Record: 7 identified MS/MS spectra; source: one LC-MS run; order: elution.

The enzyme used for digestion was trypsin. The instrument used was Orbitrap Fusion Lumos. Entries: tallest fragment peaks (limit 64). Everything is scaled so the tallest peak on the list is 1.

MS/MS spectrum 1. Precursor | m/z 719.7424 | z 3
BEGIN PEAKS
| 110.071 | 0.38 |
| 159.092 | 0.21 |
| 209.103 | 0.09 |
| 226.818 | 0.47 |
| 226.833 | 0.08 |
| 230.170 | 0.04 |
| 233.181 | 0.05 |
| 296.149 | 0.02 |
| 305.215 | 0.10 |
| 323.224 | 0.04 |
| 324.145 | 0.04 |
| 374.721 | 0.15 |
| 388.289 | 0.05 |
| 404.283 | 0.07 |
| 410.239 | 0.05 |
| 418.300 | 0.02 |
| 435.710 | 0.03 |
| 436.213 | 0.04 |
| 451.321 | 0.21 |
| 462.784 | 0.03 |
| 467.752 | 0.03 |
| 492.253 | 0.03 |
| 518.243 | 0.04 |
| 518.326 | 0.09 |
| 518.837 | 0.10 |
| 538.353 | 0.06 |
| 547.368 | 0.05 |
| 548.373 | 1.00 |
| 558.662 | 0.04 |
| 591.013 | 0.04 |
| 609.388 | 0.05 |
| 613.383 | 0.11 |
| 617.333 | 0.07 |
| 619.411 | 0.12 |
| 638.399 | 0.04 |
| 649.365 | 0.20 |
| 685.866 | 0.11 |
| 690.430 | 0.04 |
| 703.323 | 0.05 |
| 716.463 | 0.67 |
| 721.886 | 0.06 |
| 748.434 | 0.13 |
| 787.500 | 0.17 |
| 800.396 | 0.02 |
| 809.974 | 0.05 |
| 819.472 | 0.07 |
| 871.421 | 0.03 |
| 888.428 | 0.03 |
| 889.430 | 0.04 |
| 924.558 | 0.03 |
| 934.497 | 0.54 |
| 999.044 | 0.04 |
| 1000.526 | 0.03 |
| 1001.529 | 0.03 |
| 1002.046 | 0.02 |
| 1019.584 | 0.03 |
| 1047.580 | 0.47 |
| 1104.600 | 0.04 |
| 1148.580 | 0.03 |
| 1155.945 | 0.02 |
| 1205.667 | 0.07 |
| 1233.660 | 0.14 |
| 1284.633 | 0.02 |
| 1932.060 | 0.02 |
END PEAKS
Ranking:
- (tmtpro)-VNMVADLWHAPAPK(tmtpro) (prob. 99%)
Assigned peaks:
ion	m/z
H immonium	110.07
W immonium	159.09
int(HA)	209.10
int(WH-CO)	296.15
intact tag	305.22
int(WH)	324.15
b1	404.28
y1	451.32
y6²⁺	462.78
b2	518.33
y2	548.37
y3	619.41
b3	649.37
b9²⁺	685.87
y4	716.46
b4	748.43
y5	787.50
b5	819.47
y6	924.56
b6	934.50
a7	1019.58
b7	1047.58
a8	1205.67
b8	1233.66

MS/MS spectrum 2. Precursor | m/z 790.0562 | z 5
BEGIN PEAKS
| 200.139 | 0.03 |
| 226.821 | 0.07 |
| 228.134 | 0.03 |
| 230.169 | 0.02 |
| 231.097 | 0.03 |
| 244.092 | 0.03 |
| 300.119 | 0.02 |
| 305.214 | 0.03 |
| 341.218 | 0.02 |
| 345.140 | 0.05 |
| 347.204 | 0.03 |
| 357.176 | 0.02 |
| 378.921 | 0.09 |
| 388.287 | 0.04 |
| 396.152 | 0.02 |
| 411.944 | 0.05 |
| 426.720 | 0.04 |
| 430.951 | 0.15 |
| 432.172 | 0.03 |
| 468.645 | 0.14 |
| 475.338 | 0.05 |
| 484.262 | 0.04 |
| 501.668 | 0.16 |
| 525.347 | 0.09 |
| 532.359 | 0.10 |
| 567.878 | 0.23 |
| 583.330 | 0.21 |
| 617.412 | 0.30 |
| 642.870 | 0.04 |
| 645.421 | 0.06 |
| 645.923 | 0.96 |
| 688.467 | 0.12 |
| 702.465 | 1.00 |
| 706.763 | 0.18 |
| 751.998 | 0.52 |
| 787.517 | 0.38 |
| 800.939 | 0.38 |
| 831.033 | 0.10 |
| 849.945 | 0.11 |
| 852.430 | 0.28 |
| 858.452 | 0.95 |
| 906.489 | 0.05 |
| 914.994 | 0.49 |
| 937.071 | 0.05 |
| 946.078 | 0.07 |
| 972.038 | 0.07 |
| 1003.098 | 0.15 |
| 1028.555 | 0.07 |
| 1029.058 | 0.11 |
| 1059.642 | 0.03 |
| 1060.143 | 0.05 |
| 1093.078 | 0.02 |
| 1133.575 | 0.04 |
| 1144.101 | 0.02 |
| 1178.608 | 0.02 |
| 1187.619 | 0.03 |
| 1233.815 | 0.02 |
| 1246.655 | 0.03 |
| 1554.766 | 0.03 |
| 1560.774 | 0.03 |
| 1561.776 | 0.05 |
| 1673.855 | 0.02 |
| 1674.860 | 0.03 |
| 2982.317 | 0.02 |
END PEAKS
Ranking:
- (tmtpro)-LK(tmtpro)VNAVGLVASTENLIN(deam)GSATK(tmtpro)PGDVHTAR (prob. 98%)
Protein's organism: Bdellovibrio bacteriovorus
Assigned peaks:
ion	m/z
int(NL-CO)	200.14
int(NL)	228.13
int(TE)	231.10
int(EN)	244.09
intact tag	305.21
int(NLI)	341.22
int(TEN)	345.14
y3	347.20
int(ENL)	357.18
y8²⁺	426.72
int(STEN)	432.17
b3²⁺	475.34
y4	484.26
b4²⁺	532.36
b5²⁺	567.88
y5	583.33
b6²⁺	617.41
y9²⁺	642.87
b7²⁺	645.92
b8²⁺	702.47
b9²⁺	752.00
b10²⁺	787.52
y13²⁺	800.94
b11²⁺	831.03
y14-NH3²⁺	849.95
y8	852.43
y14²⁺	858.45
y15-NH3²⁺	906.49
y15²⁺	914.99
b13-H2O²⁺	937.07
b13²⁺	946.08
b14²⁺	1003.10
y17²⁺	1028.56
y17²⁺ 13C	1029.06
b15²⁺	1059.64
b15²⁺ 13C	1060.14
y18²⁺	1093.08
y20-NH3²⁺	1178.61
b6	1233.82

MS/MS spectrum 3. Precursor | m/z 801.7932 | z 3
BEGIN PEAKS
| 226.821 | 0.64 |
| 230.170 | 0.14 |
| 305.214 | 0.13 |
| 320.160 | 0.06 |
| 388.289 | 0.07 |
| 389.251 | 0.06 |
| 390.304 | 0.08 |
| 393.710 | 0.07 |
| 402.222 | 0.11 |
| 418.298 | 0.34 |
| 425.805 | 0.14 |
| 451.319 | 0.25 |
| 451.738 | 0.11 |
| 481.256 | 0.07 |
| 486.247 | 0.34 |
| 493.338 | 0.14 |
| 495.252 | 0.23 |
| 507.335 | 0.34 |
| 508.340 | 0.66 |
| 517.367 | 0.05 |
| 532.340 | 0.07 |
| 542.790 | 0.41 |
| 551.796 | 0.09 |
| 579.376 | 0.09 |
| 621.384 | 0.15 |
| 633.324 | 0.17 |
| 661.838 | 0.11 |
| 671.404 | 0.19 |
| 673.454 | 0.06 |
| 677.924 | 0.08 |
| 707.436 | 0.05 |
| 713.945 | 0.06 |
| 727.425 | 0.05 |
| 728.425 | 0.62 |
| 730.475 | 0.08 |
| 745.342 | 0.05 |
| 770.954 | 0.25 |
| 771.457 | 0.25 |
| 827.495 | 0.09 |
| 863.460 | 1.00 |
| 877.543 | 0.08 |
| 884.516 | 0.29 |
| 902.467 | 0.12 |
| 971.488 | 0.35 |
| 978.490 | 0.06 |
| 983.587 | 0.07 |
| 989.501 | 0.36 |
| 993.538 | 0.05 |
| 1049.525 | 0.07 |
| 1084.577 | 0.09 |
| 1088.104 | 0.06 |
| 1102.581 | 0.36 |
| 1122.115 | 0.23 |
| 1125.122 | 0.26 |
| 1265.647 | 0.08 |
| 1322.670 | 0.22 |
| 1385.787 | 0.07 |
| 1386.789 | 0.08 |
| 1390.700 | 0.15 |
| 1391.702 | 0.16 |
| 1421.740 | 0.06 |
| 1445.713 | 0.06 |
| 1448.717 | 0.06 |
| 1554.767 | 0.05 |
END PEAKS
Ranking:
- (tmtpro)-IK(tmtpro)YPMLADPTFQ(deam)LTR (prob. 95%)
Protein's organism: Bdellovibrio bacteriovorus
Assigned peaks:
ion	m/z
intact tag	305.21
y3	389.25
a1	390.30
b1	418.30
b2²⁺	425.81
b3²⁺	507.34
b5²⁺	621.38
b6²⁺	677.92
b8²⁺	770.95
b8²⁺ 13C	771.46
y7	863.46
y8	978.49
y14²⁺	993.54
y9	1049.53
y12	1390.70
y12 13C	1391.70

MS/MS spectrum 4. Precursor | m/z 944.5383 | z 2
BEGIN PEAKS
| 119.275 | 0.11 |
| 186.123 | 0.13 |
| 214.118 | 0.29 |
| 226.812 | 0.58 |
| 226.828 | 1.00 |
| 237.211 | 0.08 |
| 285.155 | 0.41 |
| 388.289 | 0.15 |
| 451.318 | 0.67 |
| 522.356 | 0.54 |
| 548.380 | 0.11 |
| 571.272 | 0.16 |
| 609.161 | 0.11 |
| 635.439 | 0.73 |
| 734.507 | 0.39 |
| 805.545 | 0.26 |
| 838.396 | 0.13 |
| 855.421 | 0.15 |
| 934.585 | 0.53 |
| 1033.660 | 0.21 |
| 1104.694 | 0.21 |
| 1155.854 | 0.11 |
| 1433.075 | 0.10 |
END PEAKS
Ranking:
- NVALEEQAVEAVLAK(tmtpro) (prob. 99%)
Assigned peaks:
ion	m/z
a2	186.12
b2	214.12
b3	285.16
y1	451.32
y2	522.36
y3	635.44
y4	734.51
y5	805.55
b8-NH3	838.40
b8	855.42
y6	934.59
y7	1033.66
y8	1104.69

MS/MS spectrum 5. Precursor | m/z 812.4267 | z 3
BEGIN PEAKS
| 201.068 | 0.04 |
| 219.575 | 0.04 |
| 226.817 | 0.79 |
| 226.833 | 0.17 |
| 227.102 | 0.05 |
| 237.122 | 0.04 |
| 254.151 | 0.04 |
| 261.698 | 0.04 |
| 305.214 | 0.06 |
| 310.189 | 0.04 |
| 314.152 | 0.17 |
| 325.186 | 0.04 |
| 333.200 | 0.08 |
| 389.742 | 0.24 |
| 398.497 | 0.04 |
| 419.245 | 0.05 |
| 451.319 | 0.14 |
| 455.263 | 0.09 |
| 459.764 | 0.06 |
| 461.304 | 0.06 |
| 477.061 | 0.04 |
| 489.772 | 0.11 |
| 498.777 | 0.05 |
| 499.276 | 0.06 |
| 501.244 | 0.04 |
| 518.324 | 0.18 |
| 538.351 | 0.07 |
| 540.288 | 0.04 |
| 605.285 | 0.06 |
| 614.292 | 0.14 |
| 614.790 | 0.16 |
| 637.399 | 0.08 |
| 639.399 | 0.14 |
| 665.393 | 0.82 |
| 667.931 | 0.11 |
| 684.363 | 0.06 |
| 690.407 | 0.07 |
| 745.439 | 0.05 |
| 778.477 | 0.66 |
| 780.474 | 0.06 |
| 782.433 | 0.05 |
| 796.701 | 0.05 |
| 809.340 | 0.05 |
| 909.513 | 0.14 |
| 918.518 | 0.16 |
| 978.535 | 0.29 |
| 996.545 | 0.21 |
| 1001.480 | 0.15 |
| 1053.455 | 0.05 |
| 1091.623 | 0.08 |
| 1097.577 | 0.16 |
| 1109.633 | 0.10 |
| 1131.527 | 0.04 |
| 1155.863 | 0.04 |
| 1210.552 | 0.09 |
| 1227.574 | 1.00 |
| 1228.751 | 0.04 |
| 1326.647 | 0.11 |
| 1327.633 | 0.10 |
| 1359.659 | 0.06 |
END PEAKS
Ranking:
- (tmtpro)-GVGFLMSLVPETSQ(deam)HQLMR (prob. 90%)
- (tmtpro)-GVGFLMSLVPETSQHQ(deam)LMR (prob. 5%)
The fragments leave the site open.
Protein's organism: Bdellovibrio bacteriovorus
Assigned peaks for the first candidate:
ion	m/z
int(PE)	227.10
intact tag	305.21
y3	419.25
b2	461.30
y8²⁺	501.24
b3	518.32
y10-H2O²⁺	605.29
y10²⁺	614.29
y10²⁺ 13C	614.79
a4	637.40
b4	665.39
y5	684.36
b5	778.48
b6	909.51
b7-H2O	978.54
b7	996.55
y8	1001.48
b8-H2O	1091.62
b8	1109.63
y10-NH3	1210.55
y10	1227.57
y11	1326.65

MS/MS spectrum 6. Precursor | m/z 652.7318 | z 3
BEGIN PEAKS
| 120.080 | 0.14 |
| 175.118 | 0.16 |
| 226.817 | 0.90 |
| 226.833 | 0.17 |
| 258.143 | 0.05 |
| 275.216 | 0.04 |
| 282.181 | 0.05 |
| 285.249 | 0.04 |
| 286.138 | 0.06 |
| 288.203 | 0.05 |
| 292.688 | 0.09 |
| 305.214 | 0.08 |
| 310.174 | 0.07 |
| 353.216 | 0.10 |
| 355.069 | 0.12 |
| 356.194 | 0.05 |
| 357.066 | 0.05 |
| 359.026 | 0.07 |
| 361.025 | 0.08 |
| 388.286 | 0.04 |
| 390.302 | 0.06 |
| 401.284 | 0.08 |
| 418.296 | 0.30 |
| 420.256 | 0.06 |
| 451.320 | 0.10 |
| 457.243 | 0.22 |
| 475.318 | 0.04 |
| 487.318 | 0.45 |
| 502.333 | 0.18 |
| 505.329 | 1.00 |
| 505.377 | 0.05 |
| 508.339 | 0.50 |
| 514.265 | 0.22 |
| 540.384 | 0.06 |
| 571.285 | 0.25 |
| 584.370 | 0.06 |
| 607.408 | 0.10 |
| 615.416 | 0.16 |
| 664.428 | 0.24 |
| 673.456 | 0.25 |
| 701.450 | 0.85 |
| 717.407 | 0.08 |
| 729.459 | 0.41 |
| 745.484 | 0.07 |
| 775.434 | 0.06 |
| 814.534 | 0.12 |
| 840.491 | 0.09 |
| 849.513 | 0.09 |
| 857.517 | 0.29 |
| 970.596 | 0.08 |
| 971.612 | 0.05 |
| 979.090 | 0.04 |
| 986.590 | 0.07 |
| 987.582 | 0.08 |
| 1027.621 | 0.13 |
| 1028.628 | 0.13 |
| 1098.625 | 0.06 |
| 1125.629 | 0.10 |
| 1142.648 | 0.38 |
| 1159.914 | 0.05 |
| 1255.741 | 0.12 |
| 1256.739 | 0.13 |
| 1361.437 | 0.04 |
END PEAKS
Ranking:
- (tmtpro)-LSPVLN(deam)GLQNLTLLR (prob. 99%)
Assigned peaks:
ion	m/z
y1	175.12
int(LN(deam)G)	286.14
y2	288.20
intact tag	305.21
int(LQN)	356.19
a1	390.30
y3	401.28
b1	418.30
y7-H2O²⁺	420.26
b2-H2O	487.32
y4	502.33
b2	505.33
b3-H2O	584.37
y5	615.42
a4	673.46
b4	701.45
y6	729.46
b5	814.53
y7-NH3	840.49
y7	857.52
y8	970.60
b7	986.59
y9	1027.62
y9 13C	1028.63
y10-NH3	1125.63
y10	1142.65
y11	1255.74
y11 13C	1256.74

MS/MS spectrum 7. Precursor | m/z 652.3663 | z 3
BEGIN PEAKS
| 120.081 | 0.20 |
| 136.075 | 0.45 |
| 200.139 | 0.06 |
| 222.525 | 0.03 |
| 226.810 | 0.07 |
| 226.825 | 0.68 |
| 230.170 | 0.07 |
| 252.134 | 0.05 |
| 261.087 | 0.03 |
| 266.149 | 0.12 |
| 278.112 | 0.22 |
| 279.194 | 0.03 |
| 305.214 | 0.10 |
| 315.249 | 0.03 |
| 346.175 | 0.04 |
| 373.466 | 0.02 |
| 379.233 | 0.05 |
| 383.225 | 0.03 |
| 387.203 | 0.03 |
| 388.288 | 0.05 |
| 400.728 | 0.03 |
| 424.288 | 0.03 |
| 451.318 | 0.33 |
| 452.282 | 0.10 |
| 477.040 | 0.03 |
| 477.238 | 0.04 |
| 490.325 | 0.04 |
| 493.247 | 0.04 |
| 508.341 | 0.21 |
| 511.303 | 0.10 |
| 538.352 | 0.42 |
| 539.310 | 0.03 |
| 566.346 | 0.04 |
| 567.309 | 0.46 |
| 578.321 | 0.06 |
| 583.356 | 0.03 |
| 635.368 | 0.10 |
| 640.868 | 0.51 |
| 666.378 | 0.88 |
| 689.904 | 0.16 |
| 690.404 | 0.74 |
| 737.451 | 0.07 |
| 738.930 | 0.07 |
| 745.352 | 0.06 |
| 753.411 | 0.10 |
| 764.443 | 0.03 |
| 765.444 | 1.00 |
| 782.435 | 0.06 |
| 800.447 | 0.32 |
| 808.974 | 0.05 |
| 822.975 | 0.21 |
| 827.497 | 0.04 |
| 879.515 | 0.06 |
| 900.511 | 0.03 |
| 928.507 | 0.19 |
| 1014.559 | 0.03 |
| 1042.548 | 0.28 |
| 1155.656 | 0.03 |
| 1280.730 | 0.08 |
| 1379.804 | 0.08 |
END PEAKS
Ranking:
- (tmtpro)-FDVVYNLFN(deam)SK(tmtpro) (prob. 90%)
Protein's organism: Bdellovibrio bacteriovorus
Assigned peaks:
ion	m/z
F immonium	120.08
Y immonium	136.08
int(YN)	278.11
intact tag	305.21
y4²⁺	400.73
a1	424.29
y1	451.32
b1	452.28
int(DVVY)	477.24
y2	538.35
a2	539.31
b2	567.31
y3-H2O	635.37
b3	666.38
a4	737.45
b4	765.44
y4-H2O	782.44
y4	800.45
a5	900.51
b5	928.51
a6	1014.56
b6	1042.55